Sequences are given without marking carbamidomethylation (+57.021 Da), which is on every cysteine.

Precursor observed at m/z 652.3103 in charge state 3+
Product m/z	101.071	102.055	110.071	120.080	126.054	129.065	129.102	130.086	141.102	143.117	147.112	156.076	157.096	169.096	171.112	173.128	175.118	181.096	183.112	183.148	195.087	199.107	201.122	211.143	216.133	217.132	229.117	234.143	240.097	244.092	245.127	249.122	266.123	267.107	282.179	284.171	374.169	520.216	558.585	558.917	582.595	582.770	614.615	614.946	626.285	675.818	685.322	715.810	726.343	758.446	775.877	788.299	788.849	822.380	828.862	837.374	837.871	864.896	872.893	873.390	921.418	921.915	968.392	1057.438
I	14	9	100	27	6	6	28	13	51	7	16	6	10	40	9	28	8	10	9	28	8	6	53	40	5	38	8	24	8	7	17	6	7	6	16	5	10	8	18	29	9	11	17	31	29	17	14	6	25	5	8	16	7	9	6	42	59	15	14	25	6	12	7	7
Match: LPAPFESSEHQQQQNSK [0.90]
PTMs: none
Explained intensity: 52%
Bond coverage: 6 of 16
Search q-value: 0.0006
Taxon: Brugia malayi
Measured neutral mass: 1953.909 Da
Stretches of unproven order: F5-N15
Marked peaks: imm H (110.071), y14 2+ M+1 (837.871), y14 2+ (837.374), b2 (211.143), y16 3+ M+1 (614.946), y14 3+ M+1 (558.917), a2 (183.148), y1-H2O (129.102), imm F (120.080), y15 2+ M+1 (873.390), y2 (234.143), y14 3+ (558.585), y16 3+ (614.615), b3 (282.179), y1 (147.112), y15 2+ (872.893), imm Q (101.071), y1-NH3 (130.086), y16 2+ M+1 (921.915), int PFE (374.169), imm E (102.055), y13 2+ (788.849), y16 2+ (921.418), y14-NH3 2+ (828.862), y2-H2O (216.133)

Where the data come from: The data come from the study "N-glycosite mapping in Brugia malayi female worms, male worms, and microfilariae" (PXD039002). Sample species: Brugia malayi. Sample details: material: whole worms; time: adult male; treatment: PNGase F deglycosylation in 18O water; extract: total tryptic peptides (no enrichment). Digestion: trypsin. The experiment used Q Exactive as its mass spectrometer.